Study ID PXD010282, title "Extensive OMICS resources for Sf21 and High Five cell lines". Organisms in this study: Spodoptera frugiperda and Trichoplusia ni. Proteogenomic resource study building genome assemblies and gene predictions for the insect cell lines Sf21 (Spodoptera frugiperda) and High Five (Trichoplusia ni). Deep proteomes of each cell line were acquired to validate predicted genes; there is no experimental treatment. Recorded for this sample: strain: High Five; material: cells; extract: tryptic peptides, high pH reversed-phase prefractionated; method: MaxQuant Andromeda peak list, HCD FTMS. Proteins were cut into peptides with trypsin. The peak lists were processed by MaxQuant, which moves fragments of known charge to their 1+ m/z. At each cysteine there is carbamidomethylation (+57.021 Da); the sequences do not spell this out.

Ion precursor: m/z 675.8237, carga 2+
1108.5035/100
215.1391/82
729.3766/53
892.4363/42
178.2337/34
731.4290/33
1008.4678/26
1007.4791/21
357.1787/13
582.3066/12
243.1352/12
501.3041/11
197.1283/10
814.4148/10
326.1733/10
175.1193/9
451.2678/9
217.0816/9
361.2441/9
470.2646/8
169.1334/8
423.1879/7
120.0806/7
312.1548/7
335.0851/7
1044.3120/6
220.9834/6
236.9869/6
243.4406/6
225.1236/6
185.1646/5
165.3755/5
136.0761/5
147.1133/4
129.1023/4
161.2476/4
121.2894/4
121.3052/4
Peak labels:
y1 175.1193
y3 451.2678
y4 582.3066
y5 729.3766
y6 892.4363
y7 1007.4791
y8 1108.5035
b2 243.1352
b2-H2O 225.1236
b3-H2O 326.1733
a2 215.1391
int TD 217.0816
immonium F 120.0806
immonium Y 136.0761
Peptide call: EITDYFMIYR
P(correct): 0.99
Other possibilities: nothing close
Mods: none
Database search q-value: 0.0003
Protein: Tyrosine-protein kinase receptor (LOC113501838, A0A7E5WE26)
Protein positions: 84-93
Taxon: Trichoplusia ni
Order not fixed by the main ion series: E1-I2, I8-Y9